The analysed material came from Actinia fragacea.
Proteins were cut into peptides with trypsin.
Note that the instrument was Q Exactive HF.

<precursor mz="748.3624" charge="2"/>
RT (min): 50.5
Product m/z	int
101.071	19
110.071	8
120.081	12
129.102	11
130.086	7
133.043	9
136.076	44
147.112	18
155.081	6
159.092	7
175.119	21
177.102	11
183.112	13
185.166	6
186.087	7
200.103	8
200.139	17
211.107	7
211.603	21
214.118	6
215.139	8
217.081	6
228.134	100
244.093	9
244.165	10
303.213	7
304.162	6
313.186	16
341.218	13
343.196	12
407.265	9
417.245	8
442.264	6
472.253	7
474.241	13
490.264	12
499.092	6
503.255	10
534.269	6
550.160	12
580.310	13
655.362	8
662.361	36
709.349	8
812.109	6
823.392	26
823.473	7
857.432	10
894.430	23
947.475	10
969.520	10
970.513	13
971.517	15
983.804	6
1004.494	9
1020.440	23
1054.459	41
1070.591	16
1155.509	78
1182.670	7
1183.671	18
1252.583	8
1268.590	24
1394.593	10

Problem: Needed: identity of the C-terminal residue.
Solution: Arginine, symbol R.

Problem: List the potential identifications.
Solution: INITC[Carbamidomethyl]ANEYLER, probability 0.99

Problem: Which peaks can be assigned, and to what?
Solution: 133.043 immonium C(cam), 136.076 immonium Y, 175.119 y(1), 186.087 AN internal, 200.139 a(2), 211.107 b(2)-NH3, 215.139 IT internal, 228.134 b(2), 244.093 NE internal, 304.162 y(2), 341.218 b(3), 417.245 y(3), 442.264 b(4), 580.310 y(4), 709.349 y(5), 823.392 y(6), 894.430 y(7), 1054.459 y(8), 1155.509 y(9), 1268.590 y(10)

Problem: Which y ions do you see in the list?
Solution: y1, y2, y3, y4, y5, y6, y7, y8, y9 and y10.

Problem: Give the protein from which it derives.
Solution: Sodium-dependent multivitamin transporter-like (LOC116301489, A0A6P8IIC4, Actinia tenebrosa), residues 106 to 117 (other genes whose proteins hold it: 1).

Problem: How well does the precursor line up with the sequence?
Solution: Theoretical m/z 748.3641; mass error -2.3 ppm.

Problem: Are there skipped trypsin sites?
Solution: Missed sites: 0.